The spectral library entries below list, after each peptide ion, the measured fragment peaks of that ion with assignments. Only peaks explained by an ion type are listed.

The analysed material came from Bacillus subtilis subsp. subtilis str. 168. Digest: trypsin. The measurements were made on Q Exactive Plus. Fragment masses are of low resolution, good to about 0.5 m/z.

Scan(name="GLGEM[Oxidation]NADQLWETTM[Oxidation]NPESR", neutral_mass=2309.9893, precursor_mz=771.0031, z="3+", ms2=[(602.4, 1000, "y5"), (846.5, 696, "b15-H2O^2"), (1045.6, 482, "b10"), (488.3, 427, "y4"), (951.4, 421, "y8"), (1231.4, 387, "b11"), (1360.5, 325, "b12"), (850.3, 268, "y7"), (616.2, 242, "b11^2"), (1025.7, 233, "b18^2"), (731.4, 228, "b13^2"), (1046.4, 221, "b10 iso1"), (634.0, 211, "y10^2"), (1080.4, 211, "y9"), (912.4, 187, "b16^2"), (932.4, 187, "b9"), (624.9, 175, "y10-H2O^2"), (689.3, 169, "b7"), (476.4, 161, "y8^2"), (1232.6, 155, "b11 iso1"), (680.7, 149, "b12^2"), (855.5, 140, "b15^2"), (603.4, 133, "y5 iso1"), (1081.5, 127, "y9 iso1"), (1361.5, 122, "b12 iso1"), (1461.6, 117, "b13"), (262.2, 116, "y2"), (1016.7, 108, "b18-H2O^2"), (489.4, 98, "y4 iso1"), (952.5, 94, "y8 iso1"), (903.5, 91, "b16-H2O^2"), (540.7, 86, "y9^2"), (804.3, 83, "b8"), (1213.5, 72, "b11-H2O"), (1343.6, 45, "b12-NH3"), (1462.5, 38, "b13 iso1")])
Posterior probability: 0.99

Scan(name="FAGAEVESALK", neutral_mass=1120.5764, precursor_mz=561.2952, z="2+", ms2=[(903.5, 1000, "y9"), (775.4, 426, "y7"), (646.4, 272, "y6"), (904.5, 202, "y9 iso1"), (219.1, 147, "b2"), (191.1, 104, "a2"), (418.3, 102, "y4"), (974.6, 101, "y10"), (846.5, 96, "y8"), (776.4, 95, "y7 iso1"), (476.3, 92, "b5"), (975.5, 90, "b10"), (276.0, 90, "b3"), (704.3, 78, "b7"), (347.1, 65, "b4"), (319.3, 63, "a4"), (828.4, 54, "y8-H2O"), (448.2, 51, "a5"), (458.2, 43, "b5-H2O"), (647.6, 37, "y6 iso1"), (529.4, 31, "y5-H2O"), (575.2, 26, "b6"), (885.5, 25, "y9-H2O"), (976.5, 23, "b10 iso1"), (847.6, 22, "y8 iso1")])
Posterior probability: 0.99

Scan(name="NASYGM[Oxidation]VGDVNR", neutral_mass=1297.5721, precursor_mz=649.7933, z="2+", ms2=[(863.4, 1000, "y8"), (560.4, 681, "y5"), (1026.6, 597, "y9"), (1113.7, 433, "y10"), (557.4, 430, "y10^2"), (864.4, 386, "y8 iso1"), (1027.5, 380, "y9 iso1"), (503.4, 281, "y4"), (543.4, 235, "y5-NH3"), (561.4, 181, "y5 iso1"), (548.6, 180, "y10-H2O^2"), (255.1, 170, "b3-H2O"), (806.5, 170, "y7"), (722.3, 166, "b7-NH3"), (514.0, 166, "y9^2"), (388.1, 123, "y3"), (1114.7, 116, "y10 iso1"), (739.2, 96, "b7"), (659.4, 94, "y6"), (911.3, 85, "b9"), (807.5, 81, "y7 iso1"), (289.3, 68, "y2"), (993.4, 40, "b10-NH3"), (796.5, 36, "b8")])
Posterior probability: 0.99

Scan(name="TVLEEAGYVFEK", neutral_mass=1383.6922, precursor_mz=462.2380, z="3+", ms2=[(522.3, 1000, "y4"), (423.2, 991, "y3"), (700.2, 738, "b7"), (592.8, 637, "y10^2"), (742.4, 574, "y6"), (371.8, 562, "y6^2"), (863.3, 504, "b8"), (572.3, 472, "b5"), (685.4, 359, "y5"), (643.2, 266, "b6"), (432.1, 252, "b8^2"), (682.3, 229, "b7-H2O"), (625.3, 224, "b6-H2O"), (343.3, 220, "y5^2"), (322.2, 206, "b6^2"), (261.7, 205, "y4^2"), (350.6, 177, "b7^2"), (407.3, 148, "y7^2"), (523.4, 130, "y4 iso1"), (201.1, 125, "b2"), (481.8, 125, "b9^2"), (173.2, 124, "a2"), (136.1, 120, "imm Y"), (584.0, 100, "y10-H2O^2"), (554.2, 99, "b5-H2O"), (743.4, 92, "y6 iso1"), (424.4, 84, "y3 iso1"), (864.3, 77, "b8 iso1"), (644.3, 73, "b6 iso1"), (942.4, 58, "y8"), (962.4, 52, "b9"), (701.2, 51, "b7 iso1"), (813.4, 40, "y7"), (341.8, 36, "b7-H2O^2"), (258.1, 24, "y2-H2O"), (944.5, 23, "b9-H2O"), (147.1, 22, "y1"), (943.5, 20, "y8 iso1"), (814.6, 12, "y7 iso1")])
Posterior probability: 0.99

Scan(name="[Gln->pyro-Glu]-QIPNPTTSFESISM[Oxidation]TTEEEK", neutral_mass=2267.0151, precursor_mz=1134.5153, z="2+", ms2=[(970.4, 1000, "y8"), (1280.3, 794, "b12-H2O"), (1022.5, 430, "y18^2"), (1170.5, 354, "y10"), (1098.3, 312, "b10"), (1298.4, 309, "b12"), (1845.9, 200, "b17-H2O"), (916.9, 193, "y16^2"), (1299.7, 177, "y11"), (1013.8, 171, "y18-H2O^2 or y18-NH3^2"), (1281.4, 143, "b12-H2O iso1"), (1633.5, 132, "b15"), (1863.7, 117, "b17"), (736.1, 102, "y6"), (1446.7, 97, "y12"), (1533.4, 96, "y13"), (952.1, 89, "b9-NH3 or y8-H2O"), (1992.6, 82, "b18"), (717.3, 79, "b7-H2O"), (534.2, 65, "y4"), (1300.8, 60, "y11 iso1"), (1171.4, 60, "y10 iso1"), (971.5, 59, "y8 iso1"), (951.1, 57, "b9-H2O"), (1514.7, 52, "b14-H2O"), (1080.3, 47, "b10-H2O"), (969.3, 43, "b9"), (1367.6, 37, "b13-H2O"), (883.4, 37, "y7"), (1428.4, 35, "y12-H2O")])
Posterior probability: 0.99

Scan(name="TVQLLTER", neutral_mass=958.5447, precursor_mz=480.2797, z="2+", ms2=[(759.5, 1000, "y6"), (405.2, 553, "y3"), (631.4, 530, "y5"), (518.3, 500, "y4"), (380.3, 454, "y6^2"), (173.1, 363, "a2"), (201.0, 290, "b2"), (555.2, 159, "b5"), (442.2, 142, "b4"), (304.2, 134, "y2"), (329.0, 113, "b3"), (537.4, 96, "b5-H2O"), (741.5, 57, "y6-H2O"), (519.5, 55, "y4 iso1"), (414.2, 51, "a4"), (656.2, 45, "b6"), (632.6, 36, "y5 iso1"), (556.2, 27, "b5 iso1"), (316.2, 23, "y5^2"), (175.2, 20, "y1"), (657.1, 17, "b6 iso1")])
Posterior probability: 0.99